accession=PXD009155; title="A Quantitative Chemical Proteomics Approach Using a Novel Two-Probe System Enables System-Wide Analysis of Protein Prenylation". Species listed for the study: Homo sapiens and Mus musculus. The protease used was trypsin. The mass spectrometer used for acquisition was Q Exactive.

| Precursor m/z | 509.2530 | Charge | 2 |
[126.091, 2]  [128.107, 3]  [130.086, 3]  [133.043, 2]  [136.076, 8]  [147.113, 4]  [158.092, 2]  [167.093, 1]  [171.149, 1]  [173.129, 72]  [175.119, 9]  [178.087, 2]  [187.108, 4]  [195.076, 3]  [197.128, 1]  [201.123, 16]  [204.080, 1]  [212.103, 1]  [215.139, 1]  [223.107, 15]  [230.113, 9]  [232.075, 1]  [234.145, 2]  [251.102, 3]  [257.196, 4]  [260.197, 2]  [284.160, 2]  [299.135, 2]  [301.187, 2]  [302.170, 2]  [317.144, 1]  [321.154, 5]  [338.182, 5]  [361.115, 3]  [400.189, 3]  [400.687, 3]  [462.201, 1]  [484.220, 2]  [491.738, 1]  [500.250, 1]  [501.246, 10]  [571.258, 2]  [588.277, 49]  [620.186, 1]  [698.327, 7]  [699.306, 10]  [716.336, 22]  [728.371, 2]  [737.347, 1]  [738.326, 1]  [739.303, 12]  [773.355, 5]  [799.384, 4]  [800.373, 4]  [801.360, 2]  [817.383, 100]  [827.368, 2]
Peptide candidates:
1. SITQSYYR (confidence 99%)
Modified residues: none
Chemical formula: C45H68N12O15
Mass error: -1.2 ppm
Share of listed intensity explained: 82%
Bond coverage: 6 of 7
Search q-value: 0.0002
Neutral mass: 1016.491 Da
Stretches of unproven order: S1-I2
Ions assigned:
- 175.119: y1 +R
- 338.182: y2 +Y
- 501.246: y3 +Y
- 588.277: y4 +S
- 716.336: y5 +Q
- 817.383: y6 +T
- 201.123: b2 +SI
- 302.170: b3 +T
- 158.092: y1-NH3
- 321.154: y2-NH3
- 484.220: y3-NH3
- 698.327: y5-H2O
- 699.306: y5-NH3
- 400.189: y6-H2O(2+)
- 400.687: y6-NH3(2+)
- 284.160: b3-H2O
- 173.129: a2
- 500.250: precursor-H2O(2+)
- 197.128: internal IT-H2O
- 212.103: internal TQ-H2O
- 215.139: internal IT
- 223.107: internal SY-CO
- 230.113: internal TQ
- 251.102: internal SY
- 299.135: internal TQS-H2O
- 317.144: internal TQS
- 136.076: Imm-Y